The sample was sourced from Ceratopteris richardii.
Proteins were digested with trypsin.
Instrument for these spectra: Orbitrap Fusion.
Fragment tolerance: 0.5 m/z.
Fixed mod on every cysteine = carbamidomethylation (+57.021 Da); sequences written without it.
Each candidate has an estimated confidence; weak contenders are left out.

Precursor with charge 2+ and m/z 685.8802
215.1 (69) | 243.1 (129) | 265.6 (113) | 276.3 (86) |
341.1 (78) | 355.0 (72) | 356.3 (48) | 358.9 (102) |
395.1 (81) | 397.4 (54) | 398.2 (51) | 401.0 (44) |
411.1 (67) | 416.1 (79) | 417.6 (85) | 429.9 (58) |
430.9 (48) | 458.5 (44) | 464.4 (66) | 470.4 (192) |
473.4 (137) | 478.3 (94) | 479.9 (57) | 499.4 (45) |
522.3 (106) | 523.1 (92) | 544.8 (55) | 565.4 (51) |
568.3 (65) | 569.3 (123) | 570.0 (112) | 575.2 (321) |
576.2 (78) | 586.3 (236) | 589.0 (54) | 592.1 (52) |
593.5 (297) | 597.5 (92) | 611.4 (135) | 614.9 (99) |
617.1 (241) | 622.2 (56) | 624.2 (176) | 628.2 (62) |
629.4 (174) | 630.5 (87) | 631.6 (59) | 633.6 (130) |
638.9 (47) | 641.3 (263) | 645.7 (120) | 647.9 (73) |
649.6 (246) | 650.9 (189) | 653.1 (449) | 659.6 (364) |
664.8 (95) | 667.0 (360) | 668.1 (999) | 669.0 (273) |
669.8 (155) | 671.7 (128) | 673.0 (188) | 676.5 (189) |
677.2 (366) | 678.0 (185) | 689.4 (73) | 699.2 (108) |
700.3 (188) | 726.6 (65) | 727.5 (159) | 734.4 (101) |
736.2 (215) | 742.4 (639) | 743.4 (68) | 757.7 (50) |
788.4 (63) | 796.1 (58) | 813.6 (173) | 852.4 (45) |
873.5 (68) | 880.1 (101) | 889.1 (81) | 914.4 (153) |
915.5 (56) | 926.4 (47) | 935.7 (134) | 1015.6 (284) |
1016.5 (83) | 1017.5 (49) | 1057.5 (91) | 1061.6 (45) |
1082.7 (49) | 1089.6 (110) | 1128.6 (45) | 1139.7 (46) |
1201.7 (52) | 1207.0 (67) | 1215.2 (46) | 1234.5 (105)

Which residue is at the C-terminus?
Residue: lysine (K).

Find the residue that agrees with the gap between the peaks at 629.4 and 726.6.
The gap amounts to 97.2; the matching residue is proline (P) at residue mass 97.1.

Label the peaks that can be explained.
[(473.4, "y5+"), (742.4, "y8+ +PAT"), (813.6, "y9+ +A"), (914.4, "y10+ +T"), (1015.6, "y11+ +T"), (1128.6, "y12+ +L"), (243.1, "b2+ +EI"), (356.3, "b3+ +L"), (629.4, "b6+ +TTA"), (726.6, "b7+ +P"), (611.4, "b6-H2O+"), (215.1, "a2+"), (677.2, "precursor-H2O++"), (630.5, "b6+ M+1"), (743.4, "y8+ M+1"), (915.5, "y10+ M+1"), (1016.5, "y11+ M+1")]

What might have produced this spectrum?
  EILTTAPATGTPAK: confident, 99%

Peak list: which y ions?
y5, y8, y9, y10, y11 and y12.

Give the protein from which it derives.
ATP synthase subunit epsilon, mitochondrial (KP509_08G044400, A0A8T2UBS0), residues 119 to 132.

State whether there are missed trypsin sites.
The peptide contains none.